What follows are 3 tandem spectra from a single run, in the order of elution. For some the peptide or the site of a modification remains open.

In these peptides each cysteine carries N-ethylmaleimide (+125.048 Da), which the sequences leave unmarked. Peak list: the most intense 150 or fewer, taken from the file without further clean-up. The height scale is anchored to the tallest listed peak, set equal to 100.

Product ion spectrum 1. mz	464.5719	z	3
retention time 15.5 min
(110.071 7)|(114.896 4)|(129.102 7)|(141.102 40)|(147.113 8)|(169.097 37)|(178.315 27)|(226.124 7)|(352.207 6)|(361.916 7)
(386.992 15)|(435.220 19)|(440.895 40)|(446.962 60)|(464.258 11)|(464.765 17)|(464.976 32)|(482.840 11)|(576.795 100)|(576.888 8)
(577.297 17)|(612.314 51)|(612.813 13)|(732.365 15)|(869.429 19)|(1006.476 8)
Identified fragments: {"110.071": "immonium H", "129.102": "y1-H2O+", "141.102": "a2+", "147.113": "y1+", "169.097": "b2+", "435.220": "y8++", "440.895": "y13+++", "576.795": "y11++", "577.297": "y11++ isotope", "612.314": "y12++", "612.813": "y12++ isotope", "732.365": "y7+", "869.429": "y8+"}
Top candidate: APAPSVHNTNANAK
Match probability: 90%

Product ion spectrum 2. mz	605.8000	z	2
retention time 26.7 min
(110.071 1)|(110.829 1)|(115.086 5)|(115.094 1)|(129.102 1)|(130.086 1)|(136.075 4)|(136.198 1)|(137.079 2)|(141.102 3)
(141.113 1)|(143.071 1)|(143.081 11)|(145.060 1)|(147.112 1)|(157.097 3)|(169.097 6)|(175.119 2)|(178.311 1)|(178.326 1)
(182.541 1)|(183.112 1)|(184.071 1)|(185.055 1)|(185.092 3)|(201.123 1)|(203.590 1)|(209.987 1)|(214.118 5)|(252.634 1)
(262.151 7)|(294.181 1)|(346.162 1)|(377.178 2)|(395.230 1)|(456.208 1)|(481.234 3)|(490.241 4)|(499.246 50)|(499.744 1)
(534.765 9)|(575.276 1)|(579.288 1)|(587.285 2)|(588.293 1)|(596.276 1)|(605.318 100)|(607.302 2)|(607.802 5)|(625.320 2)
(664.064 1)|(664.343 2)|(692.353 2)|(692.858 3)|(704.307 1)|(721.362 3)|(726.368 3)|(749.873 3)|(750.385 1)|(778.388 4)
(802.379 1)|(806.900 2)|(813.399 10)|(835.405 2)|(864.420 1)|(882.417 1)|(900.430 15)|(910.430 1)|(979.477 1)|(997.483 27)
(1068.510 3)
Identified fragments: {"115.086": "a2+", "129.102": "y1-H2O+", "130.086": "y1-NH3+", "141.102": "int(AP-CO)", "143.081": "b2+", "147.112": "y1+", "157.097": "int(PS-CO)", "169.097": "int(AP)", "185.092": "int(PS)", "214.118": "b3+", "294.181": "y2+", "395.230": "y3+", "490.241": "y9-H2O++", "499.246": "y9++", "499.744": "y9++ isotope", "534.765": "y10++", "625.320": "y5+", "726.368": "y6+", "813.399": "y7+", "882.417": "y8-H2O+", "900.430": "y8+", "979.477": "y9-H2O+", "997.483": "y9+", "1068.510": "y10+"}
Top candidate: AAAPSSTTETFK
Match probability: 99%

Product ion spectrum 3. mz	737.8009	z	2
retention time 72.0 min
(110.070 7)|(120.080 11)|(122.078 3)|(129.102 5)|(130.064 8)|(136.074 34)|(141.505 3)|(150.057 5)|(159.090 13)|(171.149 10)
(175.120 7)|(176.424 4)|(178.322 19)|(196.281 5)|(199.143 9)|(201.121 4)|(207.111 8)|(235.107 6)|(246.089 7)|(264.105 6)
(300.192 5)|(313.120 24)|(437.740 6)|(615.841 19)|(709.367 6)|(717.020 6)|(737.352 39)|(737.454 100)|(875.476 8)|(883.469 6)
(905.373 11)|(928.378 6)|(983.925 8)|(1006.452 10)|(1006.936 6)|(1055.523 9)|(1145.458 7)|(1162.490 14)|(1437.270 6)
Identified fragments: {"136.074": "immonium Y", "150.057": "y1+", "159.090": "immonium W", "246.089": "b2+", "313.120": "y2+", "905.373": "b8+", "1145.458": "b10-NH3+", "1162.490": "b10+"}
Top candidate: MNVDTDTQWAYM
Match probability: 75%

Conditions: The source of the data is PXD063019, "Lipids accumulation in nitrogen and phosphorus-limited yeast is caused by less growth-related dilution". The study covers Yarrowia lipolytica and Rhodotorula toruloides. Sample conditions: strain: IFO0880; material: cells; method: label-free data-dependent acquisition, Orbitrap Fusion Lumos. The protein sample was treated with trypsin for digestion. MS/MS fragmentation: HCD.